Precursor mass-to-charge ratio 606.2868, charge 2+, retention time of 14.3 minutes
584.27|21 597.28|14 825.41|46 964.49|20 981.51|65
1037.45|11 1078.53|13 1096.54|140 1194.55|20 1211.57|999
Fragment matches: y(7)+ (825.41), y(8)+ (981.51), y(9)+ (1096.54), b(9)+ (1037.45), y(8)-NH3+ (964.49), y(9)-H2O+ (1078.53), precursor-H2O++ (597.28), precursor+ (1211.57)
Top candidate: DDRPSTTTYR
Probability: 90%
Monoisotopic mass: 1210.5578 Da; Explained intensity: 97%; Cleavages seen: 4 of 9; Source protein: Translation initiation factor IF-2 (infB, Q9AC25); Species: Caulobacter vibrioides; Precursor neutral mass: 1210.559 Da

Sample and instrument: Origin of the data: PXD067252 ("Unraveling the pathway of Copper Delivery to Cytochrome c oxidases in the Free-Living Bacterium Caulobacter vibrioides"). Source species: Caulobacter vibrioides NA1000. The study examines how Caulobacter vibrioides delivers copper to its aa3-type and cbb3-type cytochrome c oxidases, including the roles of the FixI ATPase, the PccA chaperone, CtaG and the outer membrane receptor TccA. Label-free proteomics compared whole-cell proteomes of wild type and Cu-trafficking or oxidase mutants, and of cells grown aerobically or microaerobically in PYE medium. Sample details: strain: NA1000; material: whole cells. Peptides were produced with trypsin as the protease. Run on timsTOF Pro.